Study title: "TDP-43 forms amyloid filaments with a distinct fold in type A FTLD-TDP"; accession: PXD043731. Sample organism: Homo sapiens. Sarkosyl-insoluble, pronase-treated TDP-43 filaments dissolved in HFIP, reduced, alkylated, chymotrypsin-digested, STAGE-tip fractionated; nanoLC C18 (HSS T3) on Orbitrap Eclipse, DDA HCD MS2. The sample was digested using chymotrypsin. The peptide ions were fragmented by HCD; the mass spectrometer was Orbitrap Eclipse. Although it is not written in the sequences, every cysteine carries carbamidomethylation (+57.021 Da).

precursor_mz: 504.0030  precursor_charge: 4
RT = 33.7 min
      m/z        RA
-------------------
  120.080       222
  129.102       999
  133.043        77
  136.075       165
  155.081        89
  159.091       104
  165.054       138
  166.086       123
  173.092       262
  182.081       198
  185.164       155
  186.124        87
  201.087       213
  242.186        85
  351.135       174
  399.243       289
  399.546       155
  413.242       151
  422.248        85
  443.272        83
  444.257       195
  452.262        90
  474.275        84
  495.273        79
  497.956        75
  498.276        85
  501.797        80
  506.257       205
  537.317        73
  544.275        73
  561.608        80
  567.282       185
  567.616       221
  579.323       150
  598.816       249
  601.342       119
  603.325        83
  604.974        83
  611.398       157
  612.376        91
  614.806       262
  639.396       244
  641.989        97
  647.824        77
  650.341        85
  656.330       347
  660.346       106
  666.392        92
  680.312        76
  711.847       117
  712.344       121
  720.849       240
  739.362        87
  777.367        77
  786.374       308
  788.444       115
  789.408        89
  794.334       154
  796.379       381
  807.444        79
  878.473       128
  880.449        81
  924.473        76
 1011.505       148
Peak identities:
120.080  F immonium
133.043  C(cam) immonium
166.086  y_1
173.092  a_2
201.087  b_2
399.546  y_11+++
506.257  y_9++
567.282  y_15+++
567.616  y_15+++ isotope
579.323  y_5
598.816  y_11++
604.974  y_16+++
647.824  y_12-NH3++
656.330  y_12++
711.847  y_13-H2O++
712.344  y_13-NH3++
720.849  y_13++
739.362  y_6
777.367  y_14-H2O++
786.374  y_14++
796.379  y_7
924.473  y_8
1011.505  y_9
Peptide: AEIKMEN(+0.98)GKSKGCGTVRF [0.99]
Modified residues: deamidation on N7 | Formula: C84H141N25O28S2 | Calculated monoisotopic mass: 2011.9819 Da | Precursor error: +0.5 ppm | Bonds covered: 12 of 17 | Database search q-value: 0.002 | Source protein: Myelin expression factor 2 (MYEF2, Q9P2K5) | Residues: 552-569 | Organism: Homo sapiens | Measured neutral mass: 2011.983 Da